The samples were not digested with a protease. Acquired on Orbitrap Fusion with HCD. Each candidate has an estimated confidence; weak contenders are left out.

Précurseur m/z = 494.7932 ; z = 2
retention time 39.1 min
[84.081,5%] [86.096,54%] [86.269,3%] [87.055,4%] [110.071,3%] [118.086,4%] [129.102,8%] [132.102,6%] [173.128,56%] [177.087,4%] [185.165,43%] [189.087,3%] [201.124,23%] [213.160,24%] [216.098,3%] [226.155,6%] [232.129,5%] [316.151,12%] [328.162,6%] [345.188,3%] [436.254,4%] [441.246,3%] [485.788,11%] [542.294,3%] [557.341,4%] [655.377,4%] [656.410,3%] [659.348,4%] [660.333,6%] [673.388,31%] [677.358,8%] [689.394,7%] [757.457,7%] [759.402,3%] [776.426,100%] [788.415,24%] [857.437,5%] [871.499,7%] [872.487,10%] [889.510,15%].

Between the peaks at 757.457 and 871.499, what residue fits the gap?
Delta = 114.042; match: asparagine (N) (residue mass 114.043).

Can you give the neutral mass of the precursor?
It is 987.572 Da, since (m/z − 1.00728) × 2 gives that value.

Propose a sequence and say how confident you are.
1. VLSTRVTNV: confident

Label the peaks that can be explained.
m/z 86.10: imm. L/I
m/z 87.06: imm. N
m/z 118.09: y1
m/z 173.13: int. LS-CO
m/z 185.17: a2
m/z 189.09: int. ST
m/z 201.12: int. LS
m/z 213.16: b2
m/z 216.10: int. TN
m/z 232.13: y2
m/z 316.15: y3-NH3
m/z 345.19: int. STR
m/z 436.25: b8 2+
m/z 485.79: precursor-H2O 2+
m/z 557.34: b5
m/z 656.41: b6
m/z 689.39: y6
m/z 757.46: b7
m/z 759.40: y7-NH3
m/z 776.43: y7
m/z 871.50: b8
m/z 872.49: y8-NH3
m/z 889.51: y8

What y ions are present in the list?
y1, y2, y6, y7 and y8.

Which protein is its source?
Proline-rich protein 11 (PRR11, Q96HE9), residues 276 to 284.

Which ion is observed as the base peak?
m/z 776.426 is due to y7, that is, the last 7 residues (STRVTNV), charge 1+.